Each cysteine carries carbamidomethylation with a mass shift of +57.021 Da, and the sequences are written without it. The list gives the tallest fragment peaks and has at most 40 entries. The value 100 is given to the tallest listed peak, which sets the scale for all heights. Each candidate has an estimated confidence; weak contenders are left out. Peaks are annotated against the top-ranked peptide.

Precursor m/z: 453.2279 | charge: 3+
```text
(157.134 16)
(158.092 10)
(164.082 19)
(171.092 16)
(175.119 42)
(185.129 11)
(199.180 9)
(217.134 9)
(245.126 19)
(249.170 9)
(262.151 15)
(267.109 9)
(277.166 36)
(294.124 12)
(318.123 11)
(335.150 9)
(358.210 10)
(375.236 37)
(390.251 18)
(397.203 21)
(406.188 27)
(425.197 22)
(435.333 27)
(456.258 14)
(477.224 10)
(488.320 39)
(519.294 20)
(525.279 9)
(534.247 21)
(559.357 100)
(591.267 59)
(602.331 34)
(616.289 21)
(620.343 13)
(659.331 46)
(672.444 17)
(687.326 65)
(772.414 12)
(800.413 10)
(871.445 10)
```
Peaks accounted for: y6 591.267; y1 175.119; b2 277.166; b5-H2O 602.331; y3 406.188; y5 534.247; b4 519.294; b1 164.082; b3 390.251; b5 620.343; y2-NH3 318.123; y4 477.224; y1-NH3 158.092; y2 335.150; a2 249.170
Candidate peptides:
  [+26.0157]-HLIETFGGAACR | 90%
Monoisotopic mass: 1356.6609 Da
Mass error: +0.7 ppm
Share of listed intensity explained: 37%
Bond coverage: 11 of 11
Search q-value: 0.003
Precursor neutral mass: 1356.662 Da
Order not fixed by the main ion series: none

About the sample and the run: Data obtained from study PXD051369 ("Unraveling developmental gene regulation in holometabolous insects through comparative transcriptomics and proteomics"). The sample under study is from Bombyx mori. Proteolytic enzyme: trypsin. Mass spectrometer: Orbitrap Exploris 480. Fragmentation method: HCD.